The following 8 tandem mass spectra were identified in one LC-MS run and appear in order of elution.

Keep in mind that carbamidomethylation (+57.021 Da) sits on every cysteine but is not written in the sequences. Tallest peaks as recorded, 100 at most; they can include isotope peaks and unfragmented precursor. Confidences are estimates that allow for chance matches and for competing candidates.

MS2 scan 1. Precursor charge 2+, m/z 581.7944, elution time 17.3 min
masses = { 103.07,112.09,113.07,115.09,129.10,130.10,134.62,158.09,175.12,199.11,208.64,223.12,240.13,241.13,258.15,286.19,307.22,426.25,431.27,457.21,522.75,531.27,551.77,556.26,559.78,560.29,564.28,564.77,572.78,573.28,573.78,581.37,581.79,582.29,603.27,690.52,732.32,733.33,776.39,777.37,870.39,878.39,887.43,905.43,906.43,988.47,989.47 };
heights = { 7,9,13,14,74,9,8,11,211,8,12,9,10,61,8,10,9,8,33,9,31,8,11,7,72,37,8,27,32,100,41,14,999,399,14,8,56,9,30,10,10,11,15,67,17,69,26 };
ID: TRESEEQKR (99%)
Error: +0.4 ppm | Backbone bonds with an ion: 6 of 8 | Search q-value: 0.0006 | Source protein: Glutamate dehydrogenase 1, mitochondrial (GLUD1, P00367) | Position in protein: 91-99 | Neutral mass: 1161.574 Da | Residues the ladder does not order: S4-E5, Q7-K8
Peak annotations: 175.12 [y1], 431.27 [y3], 776.39 [y6], 905.43 [y7], 531.27 [y8++], 258.15 [b2], 603.27 [b5], 732.32 [b6], 988.47 [b8], 158.09 [y1-NH3], 286.19 [y2-NH3], 887.43 [y7-H2O], 522.75 [y8-NH3++], 241.13 [b2-NH3], 457.21 [b4-NH3], 572.78 [parent-H2O++], 573.28 [parent-NH3++], 581.79 [parent++], 112.09 [R-NH3 immonium], 573.78 [parent-NH3++ iso1], 582.29 [parent++ iso1], 906.43 [y7 iso1], 989.47 [b8 iso1]

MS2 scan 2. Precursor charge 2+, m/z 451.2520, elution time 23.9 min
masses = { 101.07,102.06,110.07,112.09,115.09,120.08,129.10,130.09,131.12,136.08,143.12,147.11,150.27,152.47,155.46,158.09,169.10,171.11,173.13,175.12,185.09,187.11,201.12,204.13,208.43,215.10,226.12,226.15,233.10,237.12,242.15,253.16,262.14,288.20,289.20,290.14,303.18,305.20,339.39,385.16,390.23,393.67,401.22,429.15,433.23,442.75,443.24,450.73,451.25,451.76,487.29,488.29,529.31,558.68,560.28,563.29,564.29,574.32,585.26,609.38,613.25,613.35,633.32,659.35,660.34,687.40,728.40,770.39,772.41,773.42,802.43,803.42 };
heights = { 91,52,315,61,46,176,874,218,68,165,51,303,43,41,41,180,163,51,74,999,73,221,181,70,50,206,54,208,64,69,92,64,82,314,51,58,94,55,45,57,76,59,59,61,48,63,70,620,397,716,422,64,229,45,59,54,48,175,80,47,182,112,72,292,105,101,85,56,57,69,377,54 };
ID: VDLSPKDK (99%)
Error: -2.4 ppm | Backbone bonds with an ion: 7 of 7 | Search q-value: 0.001 | Source protein: Protein disulfide-isomerase A5 (PDIA5, Q14554) | Position in protein: 99-106 | Neutral mass: 900.489 Da | Residues the ladder does not order: none
Peak annotations: 147.11 [y1], 262.14 [y2], 390.23 [y3], 487.29 [y4], 574.32 [y5], 687.40 [y6], 802.43 [y7], 215.10 [b2], 129.10 [y1-H2O], 130.09 [y1-NH3], 187.11 [a2], 488.29 [y4 iso1]

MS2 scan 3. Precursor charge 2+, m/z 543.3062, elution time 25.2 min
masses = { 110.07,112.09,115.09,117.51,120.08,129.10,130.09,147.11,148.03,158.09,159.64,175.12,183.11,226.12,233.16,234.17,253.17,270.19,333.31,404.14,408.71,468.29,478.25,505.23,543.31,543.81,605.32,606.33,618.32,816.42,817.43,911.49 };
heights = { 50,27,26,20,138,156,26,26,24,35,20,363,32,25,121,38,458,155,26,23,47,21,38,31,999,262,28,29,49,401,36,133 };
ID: LRPTITNDR (98%)
Error: -1.0 ppm | Backbone bonds with an ion: 3 of 8 | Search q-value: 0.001 | Source protein: BAR/IMD domain-containing adapter protein 2-like 2 (BAIAP2L2, Q6UXY1) | Position in protein: 515-523 | Neutral mass: 1084.598 Da | Residues the ladder does not order: L1-R2, P3-T4, I5-D8
Peak annotations: 175.12 [y1], 618.32 [y5], 816.42 [y7], 408.71 [y7++], 270.19 [b2], 468.29 [b4], 911.49 [b8], 158.09 [y1-NH3], 478.25 [y8-NH3++], 253.17 [b2-NH3], 543.31 [parent++], 112.09 [R-NH3 immonium], 543.81 [parent++ iso1], 817.43 [y7 iso1]

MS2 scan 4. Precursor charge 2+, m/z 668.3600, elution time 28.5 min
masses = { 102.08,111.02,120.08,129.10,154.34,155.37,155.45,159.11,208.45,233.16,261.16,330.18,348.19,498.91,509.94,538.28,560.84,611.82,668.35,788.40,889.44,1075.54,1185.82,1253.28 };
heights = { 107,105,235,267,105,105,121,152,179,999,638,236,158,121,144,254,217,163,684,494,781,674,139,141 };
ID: IFSVTNGGQERK (90%)
Error: +8.4 ppm | Backbone bonds with an ion: 5 of 11 | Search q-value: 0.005 | Source protein: Amine oxidase [flavin-containing] A (MAOA, P21397) | Position in protein: 207-218 | Neutral mass: 1334.705 Da | Residues the ladder does not order: N6-K12
Peak annotations: 788.40 [y7], 889.44 [y8], 1075.54 [y10], 538.28 [y10++], 611.82 [y11++], 261.16 [b2], 348.19 [b3], 129.10 [y1-H2O], 330.18 [b3-H2O], 233.16 [a2], 668.35 [parent++], 120.08 [F immonium]

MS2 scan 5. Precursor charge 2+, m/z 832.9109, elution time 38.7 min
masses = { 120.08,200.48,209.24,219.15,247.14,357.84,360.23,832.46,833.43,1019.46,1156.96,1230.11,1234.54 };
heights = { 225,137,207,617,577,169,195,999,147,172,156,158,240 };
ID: VFLATNSDYKYTDK (90%)
Error: -1.3 ppm | Backbone bonds with an ion: 4 of 13 | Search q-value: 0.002 | Source protein: Cytosolic purine 5'-nucleotidase (NT5C2, P49902) | Position in protein: 245-258 | Neutral mass: 1663.807 Da | Residues the ladder does not order: V1-F2, T5-N6, S7-K14
Peak annotations: 1019.46 [y8], 1234.54 [y10], 247.14 [b2], 360.23 [b3], 219.15 [a2], 120.08 [F immonium]

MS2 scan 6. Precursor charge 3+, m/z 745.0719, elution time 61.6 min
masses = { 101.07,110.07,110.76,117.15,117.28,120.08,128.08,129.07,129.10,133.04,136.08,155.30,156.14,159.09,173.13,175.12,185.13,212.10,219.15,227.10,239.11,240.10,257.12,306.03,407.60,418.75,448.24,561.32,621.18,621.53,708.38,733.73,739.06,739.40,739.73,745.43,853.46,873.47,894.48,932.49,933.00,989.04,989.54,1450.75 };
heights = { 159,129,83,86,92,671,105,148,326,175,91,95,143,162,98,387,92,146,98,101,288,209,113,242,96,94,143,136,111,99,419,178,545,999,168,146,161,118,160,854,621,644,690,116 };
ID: QQLGTVRPGLGMTSVFICLR (90%)
Error: +3.0 ppm | Backbone bonds with an ion: 9 of 19 | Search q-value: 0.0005 | Source protein: All-trans-retinol 13,14-reductase (RETSAT, Q6NUM9) | Position in protein: 376-395 | Neutral mass: 2232.194 Da | Residues the ladder does not order: G4-T5, V6-R7, P8-T13, S14-V15, C18-L19
Peak annotations: 175.12 [y1], 448.24 [y3], 561.32 [y4], 708.38 [y5], 894.48 [y7], 1450.75 [y13], 853.46 [y15++], 932.49 [y17++], 989.04 [y18++], 257.12 [b2], 239.11 [b2-H2O], 240.10 [b2-NH3], 101.07 [a1], 739.06 [parent-H2O+++], 739.40 [parent-NH3+++], 120.08 [F immonium], 133.04 [C(cam) immonium], 739.73 [parent-NH3+++ iso1], 933.00 [y17++ iso1], 989.54 [y18++ iso1]

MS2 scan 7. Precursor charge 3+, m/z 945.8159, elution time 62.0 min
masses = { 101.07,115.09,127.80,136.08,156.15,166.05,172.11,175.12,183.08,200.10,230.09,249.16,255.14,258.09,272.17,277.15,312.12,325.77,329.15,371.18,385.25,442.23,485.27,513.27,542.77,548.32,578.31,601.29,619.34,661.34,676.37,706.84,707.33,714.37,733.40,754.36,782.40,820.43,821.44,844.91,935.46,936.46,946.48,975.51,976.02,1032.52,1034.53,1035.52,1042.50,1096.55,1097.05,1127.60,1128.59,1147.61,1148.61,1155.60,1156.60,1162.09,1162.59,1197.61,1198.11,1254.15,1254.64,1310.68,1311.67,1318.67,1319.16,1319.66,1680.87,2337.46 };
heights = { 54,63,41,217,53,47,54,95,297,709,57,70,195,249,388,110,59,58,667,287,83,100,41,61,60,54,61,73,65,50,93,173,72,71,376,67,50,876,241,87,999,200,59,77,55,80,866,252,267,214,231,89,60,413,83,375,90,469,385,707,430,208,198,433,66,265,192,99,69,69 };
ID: AQEIAMQNRLPCIYLVDSGGAYLPR (99%)
Error: +1.8 ppm | Backbone bonds with an ion: 21 of 24 | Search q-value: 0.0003 | Source protein: Methylcrotonoyl-CoA carboxylase beta chain, mitochondrial (MCCC2, Q9HCC0) | Position in protein: 156-180 | Neutral mass: 2834.426 Da | Residues the ladder does not order: A1-Q2, P11-C12, G20-A21
Peak annotations: 175.12 [y1], 272.17 [y2], 385.25 [y3], 548.32 [y4], 676.37 [y6], 733.40 [y7], 820.43 [y8], 935.46 [y9], 1034.53 [y10], 1147.61 [y11], 1310.68 [y12], 1680.87 [y15], 975.51 [y17++], 1032.52 [y18++], 1096.55 [y19++], 1162.09 [y20++], 1197.61 [y21++], 1254.15 [y22++], 1318.67 [y23++], 200.10 [b2], 329.15 [b3], 442.23 [b4], 513.27 [b5], 1042.50 [b9], 1155.60 [b10], 578.31 [b10++], 706.84 [b12++], 844.91 [b14++], 255.14 [y2-NH3], 183.08 [b2-NH3], 312.12 [b3-NH3], 754.36 [b7-H2O], 172.11 [a2], 485.27 [a5], 1127.60 [a10], 230.09 [PC-CO internal], 249.16 [IY-CO internal], 258.09 [PC internal], 277.15 [IY internal], 371.18 [LPC internal], 101.07 [Q immonium], 136.08 [Y immonium], 821.44 [y8 iso1], 936.46 [y9 iso1], 1097.05 [y19++ iso1], 1148.61 [y11 iso1], 1156.60 [b10 iso1], 1162.59 [y20++ iso1], 1198.11 [y21++ iso1], 1254.64 [y22++ iso1], 1319.16 [y23++ iso1], 1319.66 [y23++ iso2]

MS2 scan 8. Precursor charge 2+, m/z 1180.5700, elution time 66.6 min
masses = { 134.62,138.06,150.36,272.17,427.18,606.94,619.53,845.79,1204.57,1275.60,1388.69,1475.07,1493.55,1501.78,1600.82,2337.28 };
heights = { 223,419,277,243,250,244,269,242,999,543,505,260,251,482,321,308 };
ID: AM[Oxidation]DPEAEVLLAYEMNGQPLPR (90%)
Error: +2.8 ppm | Backbone bonds with an ion: 6 of 20 | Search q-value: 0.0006 | Source protein: Sulfite oxidase, mitochondrial (SUOX, P51687) | Position in protein: 339-359 | Neutral mass: 2359.125 Da | Residues the ladder does not order: A1-E7, Y12-L19, P20-R21
Peak annotations: 272.17 [y2], 1204.57 [y10], 1275.60 [y11], 1388.69 [y12], 1501.78 [y13], 1600.82 [y14], 427.18 [PEAE internal]

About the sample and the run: Species: Homo sapiens. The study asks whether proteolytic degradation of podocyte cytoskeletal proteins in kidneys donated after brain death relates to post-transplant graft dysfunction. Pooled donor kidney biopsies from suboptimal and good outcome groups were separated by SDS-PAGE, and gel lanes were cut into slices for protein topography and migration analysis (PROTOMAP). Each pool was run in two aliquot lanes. Sample conditions: run type: fraction series; material: kidney cortex biopsy, pooled; fraction: gel slice 12. Proteins were subjected to digestion with trypsin. MS instrument: Q Exactive HF.